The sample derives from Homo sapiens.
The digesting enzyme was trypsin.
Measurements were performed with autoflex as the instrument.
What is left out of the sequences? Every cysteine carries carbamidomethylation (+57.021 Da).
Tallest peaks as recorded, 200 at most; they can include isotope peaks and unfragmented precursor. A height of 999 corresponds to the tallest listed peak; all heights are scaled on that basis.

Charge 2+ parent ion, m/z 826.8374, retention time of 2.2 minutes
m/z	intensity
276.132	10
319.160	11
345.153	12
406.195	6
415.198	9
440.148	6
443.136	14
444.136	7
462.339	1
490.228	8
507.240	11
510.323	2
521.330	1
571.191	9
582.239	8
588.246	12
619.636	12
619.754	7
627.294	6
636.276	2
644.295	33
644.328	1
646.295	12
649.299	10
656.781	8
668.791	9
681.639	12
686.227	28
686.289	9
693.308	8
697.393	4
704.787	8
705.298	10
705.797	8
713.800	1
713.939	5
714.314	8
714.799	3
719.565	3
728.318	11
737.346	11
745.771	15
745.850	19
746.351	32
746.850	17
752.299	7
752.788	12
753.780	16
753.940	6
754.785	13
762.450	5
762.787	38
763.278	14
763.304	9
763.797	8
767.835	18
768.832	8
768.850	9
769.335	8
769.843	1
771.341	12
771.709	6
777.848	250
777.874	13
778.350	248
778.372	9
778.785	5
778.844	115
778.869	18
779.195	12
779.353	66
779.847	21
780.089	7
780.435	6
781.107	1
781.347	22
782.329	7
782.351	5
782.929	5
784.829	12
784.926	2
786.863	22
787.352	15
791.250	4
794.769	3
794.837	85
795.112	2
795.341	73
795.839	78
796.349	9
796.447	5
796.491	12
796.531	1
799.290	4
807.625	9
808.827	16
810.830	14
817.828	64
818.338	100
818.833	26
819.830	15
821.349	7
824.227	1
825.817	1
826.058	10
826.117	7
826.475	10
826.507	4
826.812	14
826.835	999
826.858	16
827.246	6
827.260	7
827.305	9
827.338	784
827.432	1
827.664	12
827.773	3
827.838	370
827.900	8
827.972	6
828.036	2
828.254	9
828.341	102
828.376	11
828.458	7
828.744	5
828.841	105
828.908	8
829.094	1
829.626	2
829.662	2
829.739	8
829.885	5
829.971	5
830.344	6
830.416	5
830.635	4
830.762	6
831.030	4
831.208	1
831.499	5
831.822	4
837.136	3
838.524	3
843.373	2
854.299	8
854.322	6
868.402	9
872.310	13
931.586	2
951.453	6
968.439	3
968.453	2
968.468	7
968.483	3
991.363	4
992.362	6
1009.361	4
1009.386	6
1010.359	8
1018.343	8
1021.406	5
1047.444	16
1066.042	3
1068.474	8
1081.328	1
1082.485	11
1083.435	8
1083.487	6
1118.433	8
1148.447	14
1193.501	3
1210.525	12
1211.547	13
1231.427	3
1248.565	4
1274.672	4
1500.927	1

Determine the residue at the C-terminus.
Lysine, i.e. K.

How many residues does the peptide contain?
14 residues.

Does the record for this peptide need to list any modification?
Yes, it bears oxidation on M2 and phosphorylation on S3.

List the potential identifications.
1. KM[Oxidation]S[Phospho]QDSVHHTSGDK: 0.99

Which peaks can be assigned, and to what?
826.835 precursor^2 | 777.848 precursor-H3PO4^2 | 778.350 precursor-H3PO4^2 13C | 818.338 precursor-NH3^2 | 794.837 precursor-CH4SO^2 | 795.839 precursor-CH4SO^2 13C2 | 795.341 precursor-CH4SO^2 13C | 817.828 precursor-H2O^2 | 762.787 y13^2 | 644.295 y6 | 686.227 b5 | 818.833 precursor-NH3^2 13C | 781.347 y7 | 753.780 b13^2 | 443.136 b3 | 872.310 b7 | 345.153 b3-H3PO4 | 588.246 b5-H3PO4 | 1210.525 y11 | 319.160 y3 | 1082.485 y10 | 507.240 y5 | 276.132 b2 | 571.191 b4 | 704.787 b13-H3PO4^2 | 444.136 b3 13C | 992.362 b8-NH3 | 1083.487 y10 13C | 1009.386 b8 | 406.195 y4 | 854.322 b7-H2O | 782.351 y7 13C | 991.363 b8-H2O | 1193.501 y11-NH3 | 713.800 y13-H3PO4^2

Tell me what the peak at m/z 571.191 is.
m/z 571.191 is identified as b4, representing the first 4 residues (KMSQ), charge 1+.